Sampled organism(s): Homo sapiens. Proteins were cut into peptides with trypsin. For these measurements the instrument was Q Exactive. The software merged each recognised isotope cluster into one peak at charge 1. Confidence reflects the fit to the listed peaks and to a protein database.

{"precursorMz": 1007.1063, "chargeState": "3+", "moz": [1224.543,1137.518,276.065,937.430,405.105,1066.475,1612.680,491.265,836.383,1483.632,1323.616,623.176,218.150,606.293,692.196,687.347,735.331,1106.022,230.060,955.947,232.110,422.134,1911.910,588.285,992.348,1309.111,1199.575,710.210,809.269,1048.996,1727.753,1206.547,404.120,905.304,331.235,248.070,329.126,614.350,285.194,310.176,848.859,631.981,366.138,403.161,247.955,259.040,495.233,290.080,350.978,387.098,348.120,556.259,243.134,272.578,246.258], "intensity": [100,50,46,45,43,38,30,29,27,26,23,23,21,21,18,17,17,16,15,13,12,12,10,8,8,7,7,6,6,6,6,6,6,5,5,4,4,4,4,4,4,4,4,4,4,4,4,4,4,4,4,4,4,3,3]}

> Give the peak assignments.
y2 +AK: 218.150
y3 +I: 331.235
y4 +C[Carbamidomethyl]: 491.265
y5 +D: 606.293
y6 +E: 735.331
y7 +T: 836.383
y8 +T: 937.430
y9 +E: 1066.475
y10 +A: 1137.518
y11 +S: 1224.543
y12 +V: 1323.616
y13 +C[Carbamidomethyl]: 1483.632
y14 +E: 1612.680
y17(2+) +GKI: 955.947
y19(2+) +SV: 1048.996
y20(2+) +N: 1106.022
b2 +C[Carbamidomethyl]D: 276.065
b3 +E: 405.105
b4 +W[Dioxidation]: 623.176
b5 +S: 710.210
b6 +V: 809.269
b14(2+): 848.859
y5-H2O: 588.285
y11-H2O: 1206.547
b3-H2O: 387.098
b5-H2O: 692.196
b7-H2O: 905.304
b8-H2O: 992.348
a2: 248.070
IE internal: 243.134
VGK internal: 285.194
EC[Carbamidomethyl] internal: 290.080
EW[Dioxidation] internal: 348.120

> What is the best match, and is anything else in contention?
1) C[Carbamidomethyl]DEW[Dioxidation]SVNSVGKIEC[Carbamidomethyl]VSAETTEDC[Carbamidomethyl]IAK: highly likely

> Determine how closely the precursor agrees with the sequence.
Expected m/z 1007.1037; deviation +2.6 ppm.

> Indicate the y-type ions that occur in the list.
y2, y3, y4, y5, y6, y7, y8, y9, y10, y11, y12, y13, y14, y17, y19 and y20.

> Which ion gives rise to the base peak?
The peak at m/z 1224.543 belongs to y11, i.e. the last 11 residues (SAETTEDCIAK), charge 1+.